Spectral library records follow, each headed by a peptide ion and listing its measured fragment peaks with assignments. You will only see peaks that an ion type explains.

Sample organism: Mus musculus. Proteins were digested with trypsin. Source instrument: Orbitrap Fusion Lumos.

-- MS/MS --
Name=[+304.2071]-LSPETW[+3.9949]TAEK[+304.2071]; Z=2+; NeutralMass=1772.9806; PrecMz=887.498
mass/charge    I(rel)         Annotation
--------------------------------------------
305.213        622            whole tag
390.303        267            a1
418.297        952            b1
451.318        999            y1
505.329        863            b2
580.361        342            y2
635.329        97             y8^2+
651.398        181            y3
731.424        139            b4
752.444        246            y4
942.518        169            y5
1022.543       141            b6
1043.568       144            y6
1123.591       112            b7
1194.618       113            b8
1269.658       710            y8
1323.676       107            b9
1356.693       410            y9
Confidence in the match: strong, 90%

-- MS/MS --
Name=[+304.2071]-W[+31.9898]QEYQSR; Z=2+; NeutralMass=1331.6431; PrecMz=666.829
mass/charge    I(rel)         Annotation
--------------------------------------------
112.087        94             imm. R-NH3
136.076        515            imm. Y
158.092        277            y1-NH3
175.119        815            y1
245.124        229            y2-NH3
262.151        210            y2
305.214        157            whole tag
373.183        139            y3-NH3
403.161        64             internal QEY-H2O
421.172        99             internal QEY
495.289        99             a1
523.283        442            b1
536.247        125            y4-NH3
553.272        957            y4
623.346        93             a2
682.315        209            y5
752.390        222            a3
780.384        999            b3
810.374        340            y6
915.453        135            a4
943.446        374            b4
1043.505       76             a5
1071.505       211            b5
Confidence in the match: strong, 90%

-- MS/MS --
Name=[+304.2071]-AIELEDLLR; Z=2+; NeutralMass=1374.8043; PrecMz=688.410
mass/charge    I(rel)         Annotation
--------------------------------------------
112.087        26             imm. R-NH3
158.092        75             y1-NH3
175.119        547            y1
243.133        33             internal IE
245.076        29             internal ED
271.176        116            y2-NH3
288.203        999            y2
305.214        139            whole tag
348.256        58             a1
358.160        62             internal LED
376.251        214            b1
401.287        699            y3
487.202        27             internal ELED
489.335        165            b2
499.286        33             y4-NH3
516.314        199            y4
618.380        258            b3
645.357        33             y5
758.441        222            y6
860.506        82             b5
887.482        73             y7
975.531        588            b6
1000.566       132            y8
Confidence in the match: very strong, 99%

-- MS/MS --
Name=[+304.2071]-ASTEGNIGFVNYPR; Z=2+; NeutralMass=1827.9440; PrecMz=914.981
mass/charge    I(rel)         Annotation
--------------------------------------------
120.081        278            imm. F
158.092        196            y1-NH3
175.119        414            y1
255.145        919            y2-NH3
272.172        656            y2
305.214        467            whole tag
348.256        485            a1
376.252        999            b1
418.206        430            y3-NH3
435.235        390            y3
463.285        426            b2
532.250        260            y4-NH3
549.277        289            y4
750.388        321            b5
864.438        723            b6
977.522        343            b7
1136.585       450            y10
Confidence in the match: very strong, 99%

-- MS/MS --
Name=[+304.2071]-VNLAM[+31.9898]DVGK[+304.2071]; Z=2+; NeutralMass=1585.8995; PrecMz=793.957
mass/charge    I(rel)         Annotation
--------------------------------------------
305.214        345            whole tag
376.287        402            a1
404.282        964            b1
451.319        371            y1
508.341        744            y2
518.324        516            b2
603.413        190            a3
607.409        672            y3
631.408        457            b3
702.446        336            b4
722.437        194            y4
784.952        88             p-H2O^2+
865.475        200            b5
885.465        399            y5
956.501        541            y6
980.503        999            b6
1051.573       83             y7-H2O
1069.584       219            y7
1079.569       520            b7
1136.590       135            b8
1166.600       63             y8-NH3
1183.626       684            y8
Confidence in the match: strong, 90%